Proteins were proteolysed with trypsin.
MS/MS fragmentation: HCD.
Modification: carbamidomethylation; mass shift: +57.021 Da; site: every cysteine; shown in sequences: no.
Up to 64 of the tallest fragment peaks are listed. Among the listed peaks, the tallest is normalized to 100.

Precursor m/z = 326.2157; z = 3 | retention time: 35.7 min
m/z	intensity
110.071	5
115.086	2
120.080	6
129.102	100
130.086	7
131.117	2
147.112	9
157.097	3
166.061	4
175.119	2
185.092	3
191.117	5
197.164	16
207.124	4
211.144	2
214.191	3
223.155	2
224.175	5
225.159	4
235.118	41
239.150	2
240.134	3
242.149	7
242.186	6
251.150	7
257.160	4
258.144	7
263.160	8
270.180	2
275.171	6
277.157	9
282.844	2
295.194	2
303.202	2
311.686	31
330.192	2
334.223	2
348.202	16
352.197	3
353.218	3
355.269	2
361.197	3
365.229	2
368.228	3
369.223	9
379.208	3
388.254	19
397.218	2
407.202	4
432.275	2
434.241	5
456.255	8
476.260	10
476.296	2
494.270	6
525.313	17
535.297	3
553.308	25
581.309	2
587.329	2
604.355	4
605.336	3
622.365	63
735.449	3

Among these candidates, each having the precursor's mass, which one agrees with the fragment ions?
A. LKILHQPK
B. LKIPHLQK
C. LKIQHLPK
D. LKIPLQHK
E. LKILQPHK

B; LKIPHLQK.

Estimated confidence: 0.99
Annotated peaks: [(147.112, "y1"), (275.171, "y2"), (388.254, "y3"), (525.313, "y4"), (263.160, "y4^2"), (622.365, "y5"), (311.686, "y5^2"), (735.449, "y6"), (368.228, "y6^2"), (432.275, "y7^2"), (242.186, "b2"), (355.269, "b3"), (295.194, "b5^2"), (129.102, "y1-H2O"), (130.086, "y1-NH3"), (257.160, "y2-H2O"), (258.144, "y2-NH3"), (605.336, "y5-NH3"), (224.175, "b2-H2O"), (225.159, "b2-NH3"), (214.191, "a2"), (348.202, "internal-IPH"), (379.208, "internal-HLQ"), (476.260, "internal-PHLQ"), (476.296, "internal-KIPH"), (110.071, "immonium H")]